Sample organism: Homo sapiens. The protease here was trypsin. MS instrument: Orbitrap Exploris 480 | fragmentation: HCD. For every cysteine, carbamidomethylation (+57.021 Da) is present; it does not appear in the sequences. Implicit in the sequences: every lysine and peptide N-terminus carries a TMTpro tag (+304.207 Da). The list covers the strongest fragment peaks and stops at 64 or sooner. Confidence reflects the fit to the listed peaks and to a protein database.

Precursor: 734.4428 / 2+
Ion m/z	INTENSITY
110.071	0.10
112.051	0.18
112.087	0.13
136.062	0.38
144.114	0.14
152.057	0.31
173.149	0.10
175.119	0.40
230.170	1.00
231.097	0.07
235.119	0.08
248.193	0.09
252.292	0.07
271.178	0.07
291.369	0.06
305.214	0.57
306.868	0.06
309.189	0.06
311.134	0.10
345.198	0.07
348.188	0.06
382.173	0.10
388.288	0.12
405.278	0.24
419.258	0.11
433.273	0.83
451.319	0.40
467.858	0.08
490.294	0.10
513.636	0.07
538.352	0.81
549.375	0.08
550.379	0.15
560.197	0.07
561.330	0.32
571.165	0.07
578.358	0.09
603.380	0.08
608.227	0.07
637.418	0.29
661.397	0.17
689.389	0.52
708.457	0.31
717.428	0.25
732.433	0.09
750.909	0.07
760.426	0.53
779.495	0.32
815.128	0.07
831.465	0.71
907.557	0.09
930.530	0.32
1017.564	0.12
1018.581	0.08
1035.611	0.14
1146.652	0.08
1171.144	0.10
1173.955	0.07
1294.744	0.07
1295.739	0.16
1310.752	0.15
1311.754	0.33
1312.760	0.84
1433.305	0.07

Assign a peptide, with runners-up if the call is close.
QQQAAVSK (prob. 99%)

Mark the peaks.
433.273 = b_1+ | 538.352 = y_2+ | 831.465 = b_5+ | 305.214 = whole tag | 760.426 = b_4+ | 689.389 = b_3+ | 451.319 = y_1+ | 779.495 = y_5+ | 561.330 = b_2+ | 930.530 = b_6+ | 708.457 = y_4+ | 637.418 = y_3+ | 405.278 = a_1+ | 661.397 = a_3+ | 1035.611 = y_7+ | 1017.564 = b_7+ | 907.557 = y_6+ | 732.433 = a_4+ | 1018.581 = y_7-NH3+

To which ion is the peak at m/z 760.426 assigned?
m/z 760.426: b_4+, the first 4 residues (QQQA), charge 1+.